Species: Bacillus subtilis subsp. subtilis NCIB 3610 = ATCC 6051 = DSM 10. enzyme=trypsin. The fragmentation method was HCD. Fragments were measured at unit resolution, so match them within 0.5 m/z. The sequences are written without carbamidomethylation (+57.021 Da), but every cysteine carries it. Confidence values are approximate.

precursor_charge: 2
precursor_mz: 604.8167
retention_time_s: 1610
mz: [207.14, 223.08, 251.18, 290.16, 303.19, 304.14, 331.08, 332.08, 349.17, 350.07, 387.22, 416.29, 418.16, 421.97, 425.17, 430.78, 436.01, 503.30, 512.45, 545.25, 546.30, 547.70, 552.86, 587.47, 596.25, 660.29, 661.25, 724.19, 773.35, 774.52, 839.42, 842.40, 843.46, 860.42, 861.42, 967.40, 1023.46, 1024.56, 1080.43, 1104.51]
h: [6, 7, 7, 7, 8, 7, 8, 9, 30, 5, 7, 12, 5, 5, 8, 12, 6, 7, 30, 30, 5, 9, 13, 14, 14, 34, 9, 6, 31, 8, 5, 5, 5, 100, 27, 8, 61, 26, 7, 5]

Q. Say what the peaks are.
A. {"860.42": "y7", "1023.46": "y8", "660.29": "y5", "773.35": "y6", "512.45": "y8++", "349.17": "b3", "545.25": "y4", "861.42": "y7 isotope", "1024.56": "y8 isotope", "430.78": "y7++", "416.29": "y3", "332.08": "b3-NH3", "661.25": "y5 isotope", "547.70": "y9++", "774.52": "y6 isotope", "331.08": "b3-H2O", "303.19": "y2", "387.22": "y6++", "503.30": "y8-H2O++", "436.01": "b4", "418.16": "b4-H2O", "843.46": "y7-NH3", "350.07": "b3 isotope", "546.30": "y4 isotope", "842.40": "y7-H2O"}

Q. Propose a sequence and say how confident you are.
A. {"NAYSLDEIKR": "99%"}

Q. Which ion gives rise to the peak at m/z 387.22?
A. m/z 387.22 corresponds to y6++, i.e. the last 6 residues (LDEIKR), charge 2+.

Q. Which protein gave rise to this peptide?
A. Bifunctional homocysteine S-methyltransferase/5,10-methylenetetrahydrofolate reductase (yitJ, O06745), residues 111 to 120.

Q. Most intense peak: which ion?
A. m/z 860.42 is identified as y7, representing the last 7 residues (SLDEIKR), charge 1+.

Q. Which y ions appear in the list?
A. y2, y3, y4, y5, y6, y7, y8 and y9.